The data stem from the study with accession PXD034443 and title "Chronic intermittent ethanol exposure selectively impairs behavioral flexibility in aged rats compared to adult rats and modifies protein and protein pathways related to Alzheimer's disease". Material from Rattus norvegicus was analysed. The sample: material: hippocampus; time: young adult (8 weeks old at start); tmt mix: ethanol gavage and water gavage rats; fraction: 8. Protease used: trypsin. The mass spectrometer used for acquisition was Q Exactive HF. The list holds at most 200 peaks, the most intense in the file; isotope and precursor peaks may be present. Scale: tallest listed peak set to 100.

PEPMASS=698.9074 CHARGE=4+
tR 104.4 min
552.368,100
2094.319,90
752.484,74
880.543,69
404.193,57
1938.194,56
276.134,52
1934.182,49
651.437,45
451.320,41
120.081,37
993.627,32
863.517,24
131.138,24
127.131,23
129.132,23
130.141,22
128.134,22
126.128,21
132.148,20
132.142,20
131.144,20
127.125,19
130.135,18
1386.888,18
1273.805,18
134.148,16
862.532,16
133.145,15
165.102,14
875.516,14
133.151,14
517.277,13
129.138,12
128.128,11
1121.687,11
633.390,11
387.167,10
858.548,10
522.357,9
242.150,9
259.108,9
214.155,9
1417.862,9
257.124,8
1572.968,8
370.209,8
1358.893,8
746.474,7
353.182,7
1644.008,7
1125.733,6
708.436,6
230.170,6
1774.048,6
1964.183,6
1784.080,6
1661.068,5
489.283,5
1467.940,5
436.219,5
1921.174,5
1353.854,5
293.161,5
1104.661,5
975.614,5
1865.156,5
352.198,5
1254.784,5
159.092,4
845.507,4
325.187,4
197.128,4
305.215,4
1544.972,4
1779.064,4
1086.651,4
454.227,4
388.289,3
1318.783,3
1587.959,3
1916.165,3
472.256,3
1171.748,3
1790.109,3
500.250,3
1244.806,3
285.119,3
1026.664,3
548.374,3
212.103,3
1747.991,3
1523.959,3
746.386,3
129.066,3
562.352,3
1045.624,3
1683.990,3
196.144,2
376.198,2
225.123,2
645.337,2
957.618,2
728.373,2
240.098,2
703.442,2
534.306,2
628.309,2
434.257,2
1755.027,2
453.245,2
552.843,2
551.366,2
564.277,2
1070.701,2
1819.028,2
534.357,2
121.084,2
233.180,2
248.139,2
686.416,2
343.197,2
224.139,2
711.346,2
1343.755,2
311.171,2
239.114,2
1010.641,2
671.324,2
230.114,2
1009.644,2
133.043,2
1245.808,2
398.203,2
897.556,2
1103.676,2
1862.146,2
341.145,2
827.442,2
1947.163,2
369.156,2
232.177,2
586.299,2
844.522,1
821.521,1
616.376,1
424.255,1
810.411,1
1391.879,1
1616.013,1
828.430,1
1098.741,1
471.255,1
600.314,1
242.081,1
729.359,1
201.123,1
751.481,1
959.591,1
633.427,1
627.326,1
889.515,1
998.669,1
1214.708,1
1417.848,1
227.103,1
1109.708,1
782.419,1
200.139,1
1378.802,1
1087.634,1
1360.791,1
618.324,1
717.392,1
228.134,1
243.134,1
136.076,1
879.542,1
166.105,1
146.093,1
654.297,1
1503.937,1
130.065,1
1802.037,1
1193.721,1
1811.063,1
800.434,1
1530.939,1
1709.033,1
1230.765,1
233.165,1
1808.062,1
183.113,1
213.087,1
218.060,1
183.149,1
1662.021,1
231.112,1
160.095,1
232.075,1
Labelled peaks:
  451.320 y1 +K[TMTpro]
  548.374 y2 +P
  858.548 y5 +PGR
  957.618 y6 +V
  1070.701 y7 +L
  1171.748 y8 +T
  1318.783 y9 +M[Oxidation]
  1417.862 y10 +V
  1530.939 y11 +I
  1587.959 y12 +G
  1747.991 y13 +C[Carbamidomethyl]
  1819.028 y14 +A
  562.352 b3 +[TMTpro]-SIG
  633.390 b4 +A
  746.474 b5 +L
  875.516 b6 +E
  1045.624 b8 +VA
  1254.784 y9-64
  1353.854 y10-64
  1523.959 y12-64
  1683.990 y13-64
  1755.027 y14-64
  534.357 a3
  133.043 imm C(cam)
  305.215 whole tag
  126.128 reporter
  127.125 reporter
  127.131 reporter
  128.128 reporter
  128.134 reporter
  129.132 reporter
  129.138 reporter
  130.135 reporter
  130.141 reporter
  131.138 reporter
  131.144 reporter
  132.142 reporter
  132.148 reporter
  133.145 reporter
  133.151 reporter
  134.148 reporter
Rank 1: [TMTpro]-SIGALEVAC[Carbamidomethyl]GIVM[Oxidation]TLVPGRPK[TMTpro] (0.90)
Modified residues: a TMTpro tag on the N-terminus, carbamidomethylation on C9, oxidation on M13 and a TMTpro tag on K21; Theoretical neutral mass: 2791.5949 Da; Cleavages seen: 16 of 20; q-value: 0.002; From protein: Novel acetylcholine receptor chaperone (Tmem35a, Q6JAM9); Position in protein: 67-87; Species: Rattus norvegicus